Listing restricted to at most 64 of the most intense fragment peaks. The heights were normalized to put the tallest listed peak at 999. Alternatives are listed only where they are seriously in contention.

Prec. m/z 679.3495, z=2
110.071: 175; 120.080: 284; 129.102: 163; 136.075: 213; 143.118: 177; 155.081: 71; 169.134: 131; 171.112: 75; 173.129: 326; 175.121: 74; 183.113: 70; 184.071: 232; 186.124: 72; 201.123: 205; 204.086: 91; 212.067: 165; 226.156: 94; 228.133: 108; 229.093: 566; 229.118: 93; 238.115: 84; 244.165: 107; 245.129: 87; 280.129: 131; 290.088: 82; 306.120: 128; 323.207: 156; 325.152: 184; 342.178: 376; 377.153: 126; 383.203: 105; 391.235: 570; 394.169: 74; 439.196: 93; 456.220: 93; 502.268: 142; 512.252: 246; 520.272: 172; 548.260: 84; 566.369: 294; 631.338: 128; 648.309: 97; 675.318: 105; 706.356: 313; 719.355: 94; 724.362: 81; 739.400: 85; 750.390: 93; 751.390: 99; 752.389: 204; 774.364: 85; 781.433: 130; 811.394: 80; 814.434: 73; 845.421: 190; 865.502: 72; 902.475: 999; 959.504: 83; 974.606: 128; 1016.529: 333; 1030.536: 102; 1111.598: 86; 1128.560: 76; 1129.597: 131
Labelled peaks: 391.235 is y3 +PFK, 520.272 is y4 +E, 706.356 is y5 +W, 902.475 is y7 +PV, 1016.529 is y8 +N, 1129.597 is y9 +L, 229.093 is b2 +NN, 342.178 is b3 +L, 456.220 is b4 +N, 129.102 is y1-H2O, 502.268 is y4-H2O, 1111.598 is y9-H2O, 212.067 is b2-NH3, 325.152 is b3-NH3, 439.196 is b4-NH3, 228.133 is internal NL, 245.129 is internal PF, 512.252 is internal PVWE, 120.080 is imm F
Peptide: NNLNPVWEPFK
Match confidence: confident
PTMs: none; Molecular formula: C64H92N16O17; Monoisotopic mass: 1356.6826 Da; Error: +1.3 ppm; Bonds covered: 6 of 10; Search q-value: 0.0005; Protein: Copine-7 (Cpne7, H1UBN0); Protein's organism: Rattus norvegicus; Residues whose order the peaks leave open: P5-V6, P9-K11

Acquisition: The sample was obtained from Rattus norvegicus. DSG-crosslinked tissue lysates immunoprecipitated (anti-Arc antibody or nanobody), SDS-PAGE, Coomassie-stained bands excised, in-gel trypsin digest; nanoLC C18 with Exploris 480, FAIMS (CV -45/-65 V), DDA. Enzyme: trypsin. Fragmentation was carried out by HCD, with Orbitrap Exploris 480 as the instrument.